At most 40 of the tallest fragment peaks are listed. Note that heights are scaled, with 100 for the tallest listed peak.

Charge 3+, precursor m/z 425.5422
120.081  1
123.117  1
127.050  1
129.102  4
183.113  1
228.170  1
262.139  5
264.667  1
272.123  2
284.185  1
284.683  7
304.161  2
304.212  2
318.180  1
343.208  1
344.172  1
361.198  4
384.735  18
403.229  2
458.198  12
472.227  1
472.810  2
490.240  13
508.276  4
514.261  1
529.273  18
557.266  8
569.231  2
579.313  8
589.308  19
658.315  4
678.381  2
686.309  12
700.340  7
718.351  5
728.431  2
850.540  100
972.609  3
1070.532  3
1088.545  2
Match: GERDVEVERW
Assignment confidence: 99%
Precursor mass error: -0.3 ppm | Backbone bonds with an ion: 6 of 9 | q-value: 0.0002 | Source protein: Plectin (PLEC, Q15149) | Organism: Homo sapiens | Residues whose order the peaks leave open: G1-E2, R3-D4, R9-W10
Assigned peaks:
  344.172 y2-NH3+
  361.198 y2+
  458.198 b4+
  472.227 y3-H2O+
  490.240 y3+
  514.261 internal-EVER
  529.273 a5+
  557.266 b5+
  589.308 y4+
  658.315 a6+
  686.309 b6+
  700.340 y5-H2O+
  718.351 y5+
  1088.545 y8+

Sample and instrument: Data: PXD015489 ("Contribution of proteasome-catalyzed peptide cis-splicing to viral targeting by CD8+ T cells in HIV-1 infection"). The analysed material came from Homo sapiens. The sample: strain: C8166; material: T cell line cells; treatment: uninfected; extract: HLA class I-bound peptides (W6/32 immunoprecipitation). Which protease was used? None; the peptides were measured undigested. The instrument in this experiment was Orbitrap Fusion Lumos.